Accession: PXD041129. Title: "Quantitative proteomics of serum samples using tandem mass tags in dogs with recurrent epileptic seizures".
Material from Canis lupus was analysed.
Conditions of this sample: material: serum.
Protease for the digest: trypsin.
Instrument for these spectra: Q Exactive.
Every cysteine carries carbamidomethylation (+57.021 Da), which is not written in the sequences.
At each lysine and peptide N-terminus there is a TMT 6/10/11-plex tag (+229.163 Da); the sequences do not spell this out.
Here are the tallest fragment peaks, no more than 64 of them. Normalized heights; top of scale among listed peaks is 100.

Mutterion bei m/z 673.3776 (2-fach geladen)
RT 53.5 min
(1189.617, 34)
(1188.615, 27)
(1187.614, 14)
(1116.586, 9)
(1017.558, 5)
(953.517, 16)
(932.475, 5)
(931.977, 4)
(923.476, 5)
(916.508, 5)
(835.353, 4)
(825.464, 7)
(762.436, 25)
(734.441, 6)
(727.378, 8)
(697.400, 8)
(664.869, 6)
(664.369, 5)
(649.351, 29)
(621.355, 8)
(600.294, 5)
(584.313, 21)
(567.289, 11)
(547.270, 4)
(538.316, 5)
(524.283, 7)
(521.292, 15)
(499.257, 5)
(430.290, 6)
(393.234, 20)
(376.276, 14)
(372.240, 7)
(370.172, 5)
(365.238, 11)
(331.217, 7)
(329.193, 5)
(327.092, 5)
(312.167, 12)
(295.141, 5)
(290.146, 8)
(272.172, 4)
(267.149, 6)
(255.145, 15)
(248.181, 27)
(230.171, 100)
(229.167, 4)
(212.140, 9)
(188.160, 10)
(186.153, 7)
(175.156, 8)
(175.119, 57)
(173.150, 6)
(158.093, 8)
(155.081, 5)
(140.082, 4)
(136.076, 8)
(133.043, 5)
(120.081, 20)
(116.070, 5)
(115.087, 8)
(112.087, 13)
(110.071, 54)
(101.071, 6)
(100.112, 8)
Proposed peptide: YQQLPGTGPR
Probability correct: 99%
Modified residues: only the fixed ones
Chemical formula: C57[13C]4H97N16[15N]O17
Calculated monoisotopic mass: 1344.7353 Da
Neutral mass: 1344.741 Da
Cleavage: one end was not made by the enzyme
Matched peaks: 230.171 is tag ion | 175.119 is y1 | 649.351 is b3 | 762.436 is b4 | 584.313 is y6 | 393.234 is b1 | 953.517 is y9 | 521.292 is b2 | 255.145 is y2-17 | 112.087 is immonium R-17 | 312.167 is y3-17 | 365.238 is a1 | 567.289 is y6-17 | 621.355 is a3 | 158.093 is y1-17 | 136.076 is immonium Y | 697.400 is y7 | 825.464 is y8 | 734.441 is a4 | 664.869 is precursor-17(2+) | 101.071 is immonium Q | 1017.558 is b7 | 329.193 is y3 | 664.369 is precursor-18(2+) | 916.508 is b6 | 272.172 is y2